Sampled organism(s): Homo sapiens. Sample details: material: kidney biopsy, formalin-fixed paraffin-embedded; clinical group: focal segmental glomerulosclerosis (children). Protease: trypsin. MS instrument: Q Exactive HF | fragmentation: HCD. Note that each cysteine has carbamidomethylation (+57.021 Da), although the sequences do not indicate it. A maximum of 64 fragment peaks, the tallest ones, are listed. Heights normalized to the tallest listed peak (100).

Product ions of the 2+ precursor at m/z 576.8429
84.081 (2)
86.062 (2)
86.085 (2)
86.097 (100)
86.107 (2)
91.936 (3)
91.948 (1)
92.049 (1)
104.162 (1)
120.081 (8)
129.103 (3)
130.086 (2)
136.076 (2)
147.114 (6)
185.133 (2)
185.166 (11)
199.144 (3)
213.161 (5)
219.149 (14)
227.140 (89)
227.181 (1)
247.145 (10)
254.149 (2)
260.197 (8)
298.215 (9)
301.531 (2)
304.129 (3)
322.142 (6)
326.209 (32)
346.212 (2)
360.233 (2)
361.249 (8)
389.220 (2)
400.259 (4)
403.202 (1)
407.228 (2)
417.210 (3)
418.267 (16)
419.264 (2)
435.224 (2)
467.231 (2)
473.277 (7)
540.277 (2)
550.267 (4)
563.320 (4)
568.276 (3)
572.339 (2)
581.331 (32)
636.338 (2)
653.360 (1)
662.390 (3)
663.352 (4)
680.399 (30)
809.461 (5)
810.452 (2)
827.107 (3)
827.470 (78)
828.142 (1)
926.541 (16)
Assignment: [Acetyl]-ALVFVYGTLK (0.99)
Mods: acetylation on the N-terminus; Molecular formula: C57H89N11O14; Monoisotopic mass: 1151.6590 Da; Error: +10.6 ppm; Bond coverage: 8 of 9; Protein match: Gamma-glutamylaminecyclotransferase (GGACT, Q9BVM4); Taxon: Homo sapiens; Observed mass: 1151.671 Da; Stretches of unproven order: A1-L2
What each peak is:
y1	147.114
y2	260.197
y3	361.249
y4	418.267
y5	581.331
y6	680.399
y7	827.470
y8	926.541
b2	227.140
b3	326.209
b4	473.277
b5	572.339
y1-H2O	129.103
y1-NH3	130.086
y4-H2O	400.259
y5-H2O	563.320
y6-H2O	662.390
y7-H2O	809.461
y7-NH3	810.452
a1	86.062
a2	199.144
a3	298.215
LV-CO internal	185.166
LV internal	213.161
VF-CO internal	219.149
VF internal	247.145
YGT-H2O internal	304.129
YGT internal	322.142
VFV internal	346.212
YGTL internal	435.224
FVYG internal	467.231
imm K-NH3	84.081
imm L/I	86.097
imm F	120.081
imm Y	136.076